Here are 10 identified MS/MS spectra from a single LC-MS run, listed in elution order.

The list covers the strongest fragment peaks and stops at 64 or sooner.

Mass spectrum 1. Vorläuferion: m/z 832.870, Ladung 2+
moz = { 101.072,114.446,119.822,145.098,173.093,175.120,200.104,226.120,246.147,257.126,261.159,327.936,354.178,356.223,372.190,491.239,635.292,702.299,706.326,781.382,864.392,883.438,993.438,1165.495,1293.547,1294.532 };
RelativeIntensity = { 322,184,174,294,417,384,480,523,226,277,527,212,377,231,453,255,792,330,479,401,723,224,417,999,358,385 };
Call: ATAQQGDESAAGSGQMR
Conf.: near certain
Explained intensity: 75% | Backbone bonds with an ion: 9 of 16 | Neutral mass: 1663.725 Da
Fragment ions:
m/z 101.072: imm. Q
m/z 145.098: a2
m/z 173.093: b2
m/z 175.120: y1
m/z 200.104: int. AQ
m/z 226.120: b3-H2O
m/z 257.126: int. QQ
m/z 354.178: b4-H2O
m/z 372.190: b4
m/z 491.239: y4
m/z 635.292: y6
m/z 702.299: y14-H2O²⁺
m/z 706.326: y7
m/z 864.392: y9
m/z 993.438: y10
m/z 1165.495: y12
m/z 1293.547: y13

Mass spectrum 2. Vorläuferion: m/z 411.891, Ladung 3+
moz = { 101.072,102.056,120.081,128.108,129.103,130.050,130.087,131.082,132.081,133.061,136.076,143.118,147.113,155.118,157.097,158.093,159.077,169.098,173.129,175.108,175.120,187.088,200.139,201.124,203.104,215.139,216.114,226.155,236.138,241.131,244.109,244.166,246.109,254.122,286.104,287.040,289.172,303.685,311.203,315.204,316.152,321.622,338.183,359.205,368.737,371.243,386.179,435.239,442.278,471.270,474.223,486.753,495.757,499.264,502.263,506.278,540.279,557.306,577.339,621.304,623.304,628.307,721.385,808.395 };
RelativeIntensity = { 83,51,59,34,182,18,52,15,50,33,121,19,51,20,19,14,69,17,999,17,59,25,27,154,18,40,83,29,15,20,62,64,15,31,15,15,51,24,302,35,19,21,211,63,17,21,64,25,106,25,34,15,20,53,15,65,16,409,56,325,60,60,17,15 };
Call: DRNLEYKAPK
Conf.: very likely
Explained intensity: 20% | Backbone bonds with an ion: 6 of 9 | Protein: ARID domain-containing protein (AXG93_1962s1690, A0A176WG42) | Protein's organism: Marchantia polymorpha | Neutral mass: 1232.651 Da
Fragment ions:
m/z 102.056: imm. E
m/z 129.103: y1-H2O
m/z 130.087: y1-NH3
m/z 136.076: imm. Y
m/z 147.113: y1
m/z 226.155: y2-H2O
m/z 241.131: b4-H2O²⁺
m/z 244.166: y2
m/z 303.685: y5²⁺
m/z 315.204: y3
m/z 359.205: y6-H2O²⁺
m/z 386.179: b3
m/z 471.270: a4
m/z 486.753: b8-H2O²⁺
m/z 495.757: b8²⁺
m/z 499.264: b4
m/z 628.307: b5

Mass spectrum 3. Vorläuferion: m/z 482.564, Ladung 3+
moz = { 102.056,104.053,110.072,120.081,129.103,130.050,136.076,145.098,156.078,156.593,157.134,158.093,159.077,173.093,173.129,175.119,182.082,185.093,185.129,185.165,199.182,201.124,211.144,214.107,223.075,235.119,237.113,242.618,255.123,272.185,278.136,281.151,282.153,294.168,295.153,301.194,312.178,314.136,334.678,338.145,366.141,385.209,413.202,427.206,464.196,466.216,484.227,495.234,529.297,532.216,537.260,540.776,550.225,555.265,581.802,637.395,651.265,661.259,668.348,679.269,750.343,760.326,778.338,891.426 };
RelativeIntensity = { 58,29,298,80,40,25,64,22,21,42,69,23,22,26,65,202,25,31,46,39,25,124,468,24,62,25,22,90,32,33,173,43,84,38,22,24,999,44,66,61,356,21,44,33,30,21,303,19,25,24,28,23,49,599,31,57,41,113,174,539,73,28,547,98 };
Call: (+42.01)-GEHPSEVLAGDHR
Conf.: near certain
Explained intensity: 77% | Backbone bonds with an ion: 9 of 12 | Neutral mass: 1444.670 Da
Fragment ions:
m/z 102.056: imm. E
m/z 110.072: imm. H
m/z 156.593: y2²⁺
m/z 157.134: int. LA-CO
m/z 158.093: y1-NH3
m/z 175.119: y1
m/z 185.093: int. PS
m/z 185.129: int. LA
m/z 214.107: y3²⁺
m/z 235.119: int. HP
m/z 242.618: y4²⁺
m/z 278.136: y5²⁺
m/z 294.168: y2-H2O
m/z 295.153: y2-NH3
m/z 312.178: y2
m/z 314.136: int. PSE
m/z 334.678: y6²⁺
m/z 338.145: a3
m/z 366.141: b3
m/z 413.202: int. PSEV
m/z 427.206: y3
m/z 466.216: y4-H2O
m/z 484.227: y4
m/z 532.216: b5-H2O
m/z 540.776: y10²⁺
m/z 550.225: b5
m/z 555.265: y5
m/z 661.259: b6-H2O
m/z 668.348: y6
m/z 679.269: b6
m/z 750.343: a7
m/z 760.326: b7-H2O
m/z 778.338: b7
m/z 891.426: b8

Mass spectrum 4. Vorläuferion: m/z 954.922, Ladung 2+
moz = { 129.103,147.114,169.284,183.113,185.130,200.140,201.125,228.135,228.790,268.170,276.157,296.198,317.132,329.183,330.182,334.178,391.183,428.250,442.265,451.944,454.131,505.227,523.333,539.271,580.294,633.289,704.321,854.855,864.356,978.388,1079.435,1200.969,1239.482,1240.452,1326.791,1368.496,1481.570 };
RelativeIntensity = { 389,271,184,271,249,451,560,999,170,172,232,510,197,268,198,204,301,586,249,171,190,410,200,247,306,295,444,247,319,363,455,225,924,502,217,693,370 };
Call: VTINLEC(+57.02)TNC(+57.02)AQNDEK
Conf.: near certain
Explained intensity: 72% | Backbone bonds with an ion: 13 of 15 | Protein: Large ribosomal subunit protein bL33c (rpl33, A0A2Z6DT71) | Protein's organism: Marchantia polymorpha | Neutral mass: 1907.829 Da
Fragment ions:
m/z 129.103: y1-H2O
m/z 147.114: y1
m/z 183.113: b2-H2O
m/z 200.140: int. IN-CO
m/z 201.125: b2
m/z 228.135: int. IN
m/z 276.157: y2
m/z 296.198: b3-H2O
m/z 329.183: int. TIN
m/z 391.183: y3
m/z 428.250: b4
m/z 442.265: int. TINL
m/z 505.227: y4
m/z 523.333: b5-H2O
m/z 633.289: y5
m/z 704.321: y6
m/z 854.855: y14²⁺
m/z 864.356: y7
m/z 978.388: y8
m/z 1079.435: y9
m/z 1239.482: y10
m/z 1368.496: y11

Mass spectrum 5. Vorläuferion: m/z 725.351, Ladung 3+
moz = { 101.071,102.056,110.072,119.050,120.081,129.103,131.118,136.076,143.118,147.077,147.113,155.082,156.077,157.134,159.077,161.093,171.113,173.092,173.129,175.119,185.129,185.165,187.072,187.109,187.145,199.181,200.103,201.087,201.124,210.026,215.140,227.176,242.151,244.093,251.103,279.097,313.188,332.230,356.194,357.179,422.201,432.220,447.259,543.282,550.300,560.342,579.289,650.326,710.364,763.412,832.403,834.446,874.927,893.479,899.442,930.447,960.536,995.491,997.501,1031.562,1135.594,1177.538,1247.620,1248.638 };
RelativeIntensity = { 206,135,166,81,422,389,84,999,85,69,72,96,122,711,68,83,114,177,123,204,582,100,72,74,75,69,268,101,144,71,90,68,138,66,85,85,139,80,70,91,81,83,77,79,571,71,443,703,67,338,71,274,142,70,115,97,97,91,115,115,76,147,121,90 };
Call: VAKDIDAGEYDYAIAFQER
Conf.: near certain
Explained intensity: 41% | Backbone bonds with an ion: 9 of 18 | Neutral mass: 2173.031 Da
Fragment ions:
m/z 101.071: imm. Q
m/z 102.056: imm. E
m/z 120.081: imm. F
m/z 136.076: imm. Y
m/z 143.118: a2
m/z 171.113: b2
m/z 175.119: y1
m/z 244.093: int. DAG
m/z 357.179: int. IDAG
m/z 432.220: y3
m/z 579.289: y4
m/z 650.326: y5
m/z 763.412: y6
m/z 834.446: y7
m/z 899.442: b9
m/z 997.501: y8
m/z 1177.538: b11

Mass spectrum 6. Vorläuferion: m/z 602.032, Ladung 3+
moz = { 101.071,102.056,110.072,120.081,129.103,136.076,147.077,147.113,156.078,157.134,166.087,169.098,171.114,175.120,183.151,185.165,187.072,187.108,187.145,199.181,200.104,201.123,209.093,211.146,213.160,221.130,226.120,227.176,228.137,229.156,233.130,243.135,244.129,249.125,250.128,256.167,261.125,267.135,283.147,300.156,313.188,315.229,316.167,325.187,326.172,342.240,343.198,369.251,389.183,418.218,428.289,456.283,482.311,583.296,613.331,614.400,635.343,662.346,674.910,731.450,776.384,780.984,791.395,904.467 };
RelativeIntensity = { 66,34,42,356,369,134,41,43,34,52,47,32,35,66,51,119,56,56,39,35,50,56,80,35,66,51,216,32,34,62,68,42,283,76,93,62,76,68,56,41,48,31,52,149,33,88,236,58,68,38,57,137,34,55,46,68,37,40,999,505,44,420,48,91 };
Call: DKVIPVLRPGDVVQLR
Conf.: very likely
Explained intensity: 53% | Backbone bonds with an ion: 5 of 15 | Neutral mass: 1803.074 Da
Fragment ions:
m/z 101.071: imm. Q
m/z 175.120: y1
m/z 183.151: int. IP-CO
m/z 185.165: int. VI-CO
m/z 211.146: int. IP
m/z 213.160: int. VI
m/z 226.120: b2-H2O
m/z 228.137: int. VQ
m/z 244.129: b2
m/z 325.187: b3-H2O
m/z 326.172: b3-NH3
m/z 343.198: b3
m/z 428.289: a4
m/z 456.283: b4
m/z 614.400: y5
m/z 674.910: y12²⁺
m/z 731.450: y13²⁺
m/z 780.984: y14²⁺

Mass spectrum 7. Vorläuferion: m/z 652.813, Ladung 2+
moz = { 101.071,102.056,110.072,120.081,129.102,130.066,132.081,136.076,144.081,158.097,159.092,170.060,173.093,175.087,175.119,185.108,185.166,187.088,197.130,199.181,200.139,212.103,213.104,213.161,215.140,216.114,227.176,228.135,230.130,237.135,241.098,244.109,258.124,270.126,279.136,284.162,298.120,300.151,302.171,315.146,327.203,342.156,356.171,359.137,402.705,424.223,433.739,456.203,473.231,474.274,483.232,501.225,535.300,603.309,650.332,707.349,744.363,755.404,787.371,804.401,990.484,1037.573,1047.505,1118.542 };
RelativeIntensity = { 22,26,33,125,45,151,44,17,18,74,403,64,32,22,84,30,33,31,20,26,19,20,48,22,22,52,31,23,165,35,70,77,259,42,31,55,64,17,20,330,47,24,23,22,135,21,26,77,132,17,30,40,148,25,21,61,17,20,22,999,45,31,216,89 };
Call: WAGWPGDNVFR
Conf.: near certain
Explained intensity: 68% | Backbone bonds with an ion: 8 of 10 | Neutral mass: 1303.611 Da
Fragment ions:
m/z 120.081: imm. F
m/z 159.092: imm. W
m/z 175.119: y1
m/z 216.114: int. GW-CO
m/z 230.130: a2
m/z 244.109: int. GW
m/z 258.124: b2
m/z 315.146: b3
m/z 402.705: y7²⁺
m/z 473.231: a4
m/z 501.225: b4
m/z 535.300: y4
m/z 650.332: y5
m/z 707.349: y6
m/z 787.371: y7-NH3
m/z 804.401: y7
m/z 990.484: y8
m/z 1047.505: y9
m/z 1118.542: y10

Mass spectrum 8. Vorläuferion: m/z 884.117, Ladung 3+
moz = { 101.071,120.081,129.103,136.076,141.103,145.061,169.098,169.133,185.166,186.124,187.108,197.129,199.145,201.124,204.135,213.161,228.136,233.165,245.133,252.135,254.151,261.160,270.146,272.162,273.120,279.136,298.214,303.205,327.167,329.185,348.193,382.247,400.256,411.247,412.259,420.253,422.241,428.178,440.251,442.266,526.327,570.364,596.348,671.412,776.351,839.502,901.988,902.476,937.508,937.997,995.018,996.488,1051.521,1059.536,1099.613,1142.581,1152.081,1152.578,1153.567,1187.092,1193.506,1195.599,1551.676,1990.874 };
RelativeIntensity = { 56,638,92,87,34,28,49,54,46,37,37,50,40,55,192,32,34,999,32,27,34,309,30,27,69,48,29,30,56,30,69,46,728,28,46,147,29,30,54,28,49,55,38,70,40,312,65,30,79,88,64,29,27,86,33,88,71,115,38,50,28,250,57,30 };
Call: FISGQEDAGNNRFDFLPATGIPVGK
Conf.: near certain
Explained intensity: 84% | Backbone bonds with an ion: 13 of 24 | Protein: Remorin C-terminal domain-containing protein (MARPO_0109s0057, A0A2R6WCS5) | Protein's organism: Marchantia polymorpha | Neutral mass: 2649.329 Da
Fragment ions:
m/z 101.071: imm. Q
m/z 120.081: imm. F
m/z 129.103: y1-H2O
m/z 141.103: int. PA-CO
m/z 145.061: int. SG
m/z 169.098: int. PA
m/z 169.133: int. PV-CO
m/z 186.124: y2-H2O
m/z 187.108: y2-NH3
m/z 197.129: int. PV
m/z 201.124: int. IS
m/z 204.135: y2
m/z 233.165: a2
m/z 252.135: int. PAT-H2O
m/z 254.151: int. PVG
m/z 261.160: b2
m/z 270.146: int. PAT
m/z 272.162: int. TGI
m/z 273.120: int. SGQ
m/z 303.205: y3
m/z 327.167: int. PATG
m/z 348.193: b3
m/z 382.247: y4-H2O
m/z 400.256: y4
m/z 411.247: y9-H2O²⁺
m/z 420.253: y9²⁺
m/z 440.251: int. PATGI
m/z 570.364: y6
m/z 671.412: y7
m/z 776.351: b14²⁺
m/z 839.502: y9
m/z 901.988: y17²⁺
m/z 937.508: y18²⁺
m/z 995.018: y19²⁺
m/z 1059.536: y20²⁺
m/z 1152.081: y22²⁺
m/z 1152.578: y22²⁺ 13C
m/z 1187.092: y23-NH3²⁺
m/z 1195.599: y23²⁺
m/z 1551.676: b14

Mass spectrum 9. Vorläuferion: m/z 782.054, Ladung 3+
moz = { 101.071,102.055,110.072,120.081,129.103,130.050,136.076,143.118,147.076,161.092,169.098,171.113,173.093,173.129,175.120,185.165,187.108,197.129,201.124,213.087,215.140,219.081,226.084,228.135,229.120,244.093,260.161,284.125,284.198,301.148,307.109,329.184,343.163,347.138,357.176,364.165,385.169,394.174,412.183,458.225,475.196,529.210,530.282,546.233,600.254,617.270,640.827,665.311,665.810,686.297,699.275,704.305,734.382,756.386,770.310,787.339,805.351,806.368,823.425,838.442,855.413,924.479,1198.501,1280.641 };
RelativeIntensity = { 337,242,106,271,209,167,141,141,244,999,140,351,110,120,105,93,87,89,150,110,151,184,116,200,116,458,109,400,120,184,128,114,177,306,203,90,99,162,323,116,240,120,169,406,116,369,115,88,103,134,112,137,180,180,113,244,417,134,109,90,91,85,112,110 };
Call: M(+15.99)AQQAASTPADQLANLTLNEVAA
Conf.: very likely
Explained intensity: 48% | Backbone bonds with an ion: 9 of 22 | Neutral mass: 2343.140 Da
Fragment ions:
m/z 101.071: imm. Q
m/z 102.055: imm. E
m/z 161.092: y2
m/z 219.081: b2
m/z 260.161: y3
m/z 284.125: int. PAD
m/z 329.184: int. NLT
m/z 343.163: int. NEV
m/z 347.138: b3
m/z 357.176: int. DQL
m/z 385.169: int. TPAD
m/z 412.183: int. PADQ
m/z 458.225: int. TLNE
m/z 475.196: b4
m/z 529.210: b5-NH3
m/z 546.233: b5
m/z 617.270: b6
m/z 686.297: b7-H2O
m/z 704.305: b7
m/z 787.339: b8-H2O
m/z 805.351: b8

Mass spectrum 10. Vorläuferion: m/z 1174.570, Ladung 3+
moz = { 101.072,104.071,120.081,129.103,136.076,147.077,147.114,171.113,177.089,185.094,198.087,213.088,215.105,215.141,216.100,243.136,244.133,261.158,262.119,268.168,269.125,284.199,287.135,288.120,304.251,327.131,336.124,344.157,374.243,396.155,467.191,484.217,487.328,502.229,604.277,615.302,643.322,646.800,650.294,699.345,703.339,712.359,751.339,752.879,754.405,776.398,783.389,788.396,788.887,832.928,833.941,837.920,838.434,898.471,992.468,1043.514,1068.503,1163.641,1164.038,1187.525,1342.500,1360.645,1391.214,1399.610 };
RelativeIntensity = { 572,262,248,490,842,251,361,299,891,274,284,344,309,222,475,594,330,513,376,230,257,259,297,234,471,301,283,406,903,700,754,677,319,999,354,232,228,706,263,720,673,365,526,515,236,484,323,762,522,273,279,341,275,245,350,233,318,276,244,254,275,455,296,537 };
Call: FNVDQFPTGTNAIVAVLAYTGYDMEDAMILNK
Conf.: very likely
Explained intensity: 28% | Backbone bonds with an ion: 7 of 31 | Neutral mass: 3520.688 Da
Fragment ions:
m/z 101.072: imm. Q
m/z 120.081: imm. F
m/z 129.103: y1-H2O
m/z 136.076: imm. Y
m/z 147.114: y1
m/z 244.133: y2-NH3
m/z 261.158: y2
m/z 262.119: b2
m/z 269.125: int. TNA-H2O
m/z 284.199: int. AIV
m/z 287.135: int. TNA
m/z 336.124: int. GYD
m/z 344.157: int. GTNA
m/z 374.243: y3
m/z 487.328: y4
m/z 604.277: b5
m/z 751.339: b6

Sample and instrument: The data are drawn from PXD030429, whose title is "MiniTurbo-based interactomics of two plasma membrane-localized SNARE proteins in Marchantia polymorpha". Derived from Marchantia polymorpha. Digestion was done with trypsin. Data were collected with HCD fragmentation on Q Exactive.